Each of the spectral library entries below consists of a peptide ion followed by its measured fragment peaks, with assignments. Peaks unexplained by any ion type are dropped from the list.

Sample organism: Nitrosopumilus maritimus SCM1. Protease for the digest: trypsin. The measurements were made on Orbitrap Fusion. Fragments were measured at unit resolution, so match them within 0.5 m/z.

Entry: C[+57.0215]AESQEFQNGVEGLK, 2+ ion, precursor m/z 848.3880
BEGIN PEAKS
{147.0, 14} (y1);
{204.1, 51} (a2);
{317.3, 26} (y3);
{361.1, 78} (b3);
{362.1, 20} (b3 iso1);
{428.2, 14} (y4-H2O);
{446.3, 38} (y4);
{447.3, 15} (y4 iso1);
{448.2, 17} (b4);
{558.2, 14} (b5-H2O);
{602.4, 39} (y6);
{603.3, 19} (y6 iso1);
{688.3, 14} (b6-NH3);
{705.3, 15} (b6);
{716.4, 41} (y7);
{733.3, 13} (y13^2);
{827.6, 24} (y8-NH3);
{835.4, 18} (b7-NH3);
{839.5, 23} (p-H2O^2);
{844.5, 46} (y8);
{991.6, 77} (y9);
{992.6, 21} (y9 iso1);
{1120.6, 69} (y10);
{1121.6, 37} (y10 iso1);
{1231.7, 18} (y11-NH3);
{1248.6, 27} (y11);
{1249.6, 14} (y11 iso1);
{1318.6, 14} (y12-NH3);
{1335.7, 100} (y12);
{1336.7, 44} (y12 iso1);
{1464.8, 32} (y13)
END PEAKS
Est. probability: 99%

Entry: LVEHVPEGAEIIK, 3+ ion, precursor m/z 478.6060
BEGIN PEAKS
{129.1, 18} (y1-H2O);
{147.1, 16} (y1);
{185.2, 49} (a2);
{213.2, 11} (b2);
{260.2, 12} (y2);
{355.2, 6} (y3-H2O);
{373.3, 8} (y3);
{428.8, 31} (y8^2);
{451.3, 10} (a4);
{484.3, 20} (y4-H2O);
{502.4, 8} (y4);
{546.9, 7} (y10^2);
{550.4, 8} (a5);
{573.4, 7} (y5);
{578.3, 17} (b5);
{579.3, 7} (b5 iso1);
{602.4, 6} (y11-H2O^2);
{630.4, 27} (y6);
{631.4, 10} (y6 iso1);
{660.9, 14} (y12^2);
{759.5, 12} (y7);
{856.5, 100} (y8);
{857.6, 52} (y8 iso1);
{955.6, 13} (y9);
{956.6, 9} (y9 iso1)
END PEAKS
Est. probability: 99%

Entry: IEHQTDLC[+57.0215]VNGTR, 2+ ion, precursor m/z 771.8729
BEGIN PEAKS
{215.2, 5} (a2);
{243.2, 4} (b2);
{333.3, 4} (y3);
{362.2, 7} (b3-H2O);
{380.2, 38} (b3);
{429.3, 14} (y4-H2O);
{447.2, 9} (y4);
{508.3, 15} (b4);
{546.3, 4} (y5);
{573.3, 4} (y10-H2O^2);
{582.2, 5} (y10^2);
{609.3, 5} (b5);
{641.9, 11} (y11-H2O^2);
{650.8, 100} (y11^2);
{685.3, 8} (b12^2);
{706.3, 19} (y6 or b6-H2O);
{715.4, 12} (y12^2);
{724.4, 8} (b6);
{762.8, 11} (p-H2O^2);
{819.5, 27} (y7);
{934.5, 25} (y8);
{1035.5, 88} (y9);
{1036.6, 23} (y9 iso1);
{1145.5, 10} (y10-H2O);
{1146.5, 13} (y10-NH3);
{1163.6, 55} (y10);
{1164.7, 22} (y10 iso1);
{1300.7, 8} (y11);
{1301.6, 5} (y11 iso1)
END PEAKS
Est. probability: 99%

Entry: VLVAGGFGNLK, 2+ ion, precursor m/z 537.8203
BEGIN PEAKS
{129.1, 2} (y1-H2O);
{185.2, 86} (a2);
{213.2, 97} (b2);
{260.3, 3} (y2);
{284.2, 3} (a3);
{312.3, 17} (b3);
{355.3, 4} (a4);
{374.3, 4} (y3);
{383.2, 3} (b4);
{431.3, 7} (y4);
{431.8, 3} (y9^2);
{578.3, 6} (y5);
{617.4, 3} (y6-H2O);
{635.5, 13} (y6);
{636.4, 4} (y6 iso1);
{692.5, 66} (y7);
{693.5, 23} (y7 iso1);
{746.4, 3} (y8-NH3);
{763.5, 100} (y8);
{844.5, 3} (y9-H2O);
{845.5, 3} (y9-NH3);
{862.6, 91} (y9);
{975.6, 7} (y10);
{976.6, 4} (y10 iso1)
END PEAKS
Est. probability: 99%

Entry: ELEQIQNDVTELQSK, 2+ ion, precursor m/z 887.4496
BEGIN PEAKS
{215.2, 21} (a2);
{225.1, 17} (b2-H2O);
{234.1, 26} (y2);
{243.1, 24} (b2);
{345.2, 12} (y3-NH3);
{354.2, 37} (b3-H2O);
{362.3, 24} (y3);
{372.2, 23} (b3);
{475.3, 36} (y4);
{482.2, 41} (b4-H2O);
{500.2, 27} (b4);
{595.4, 14} (b5-H2O);
{604.4, 20} (y5);
{613.4, 27} (b5);
{705.5, 44} (y6);
{766.4, 10} (y13^2);
{804.5, 22} (y7);
{919.5, 33} (y8);
{1033.5, 64} (y9);
{1034.5, 22} (y9 iso1);
{1143.6, 20} (y10-H2O);
{1144.6, 49} (y10-NH3);
{1161.6, 100} (y10);
{1162.6, 37} (y10 iso1);
{1274.7, 75} (y11);
{1275.7, 32} (y11 iso1);
{1402.8, 13} (y12)
END PEAKS
Est. probability: 99%